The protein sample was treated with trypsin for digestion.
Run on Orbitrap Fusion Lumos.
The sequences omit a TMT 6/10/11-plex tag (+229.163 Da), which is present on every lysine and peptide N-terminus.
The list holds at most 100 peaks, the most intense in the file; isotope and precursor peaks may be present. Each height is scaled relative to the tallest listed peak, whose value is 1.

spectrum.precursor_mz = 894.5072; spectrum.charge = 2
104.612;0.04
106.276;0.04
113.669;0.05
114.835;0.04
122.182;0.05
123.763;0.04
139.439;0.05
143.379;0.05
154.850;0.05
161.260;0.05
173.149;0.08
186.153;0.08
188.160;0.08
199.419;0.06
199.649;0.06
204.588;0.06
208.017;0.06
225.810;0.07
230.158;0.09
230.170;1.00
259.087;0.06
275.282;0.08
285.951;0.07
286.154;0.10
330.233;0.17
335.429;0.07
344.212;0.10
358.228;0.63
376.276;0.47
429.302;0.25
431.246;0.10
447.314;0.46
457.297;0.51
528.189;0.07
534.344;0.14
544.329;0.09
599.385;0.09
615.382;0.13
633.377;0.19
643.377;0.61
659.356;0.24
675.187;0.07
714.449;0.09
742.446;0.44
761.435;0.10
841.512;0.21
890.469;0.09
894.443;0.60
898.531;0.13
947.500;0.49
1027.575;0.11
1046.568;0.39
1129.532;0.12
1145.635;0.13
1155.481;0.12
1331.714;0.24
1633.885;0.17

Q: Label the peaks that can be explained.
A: 376.28 -> y1+ +K; 447.31 -> y2+ +A; 633.38 -> y4+ +GE; 761.44 -> y5+ +Q; 947.50 -> y7+ +GE; 1046.57 -> y8+ +V; 1145.64 -> y9+ +V; 1331.71 -> y10+ +W; 358.23 -> b1+ +Q; 457.30 -> b2+ +V; 643.38 -> b3+ +W; 742.45 -> b4+ +V; 841.51 -> b5+ +V; 898.53 -> b6+ +G; 1027.58 -> b7+ +E; 330.23 -> a1+; 429.30 -> a2+; 615.38 -> a3+; 714.45 -> a4+; 286.15 -> internal VW; 230.17 -> intact tag

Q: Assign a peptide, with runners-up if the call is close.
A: QVWVVGEQGEAK
P(correct): 0.99

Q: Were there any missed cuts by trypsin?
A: No missed sites.

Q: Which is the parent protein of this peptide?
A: UEV and lactate/malate dehyrogenase domains (UEVLD, A0A8P0SEE3), residues 383 to 394.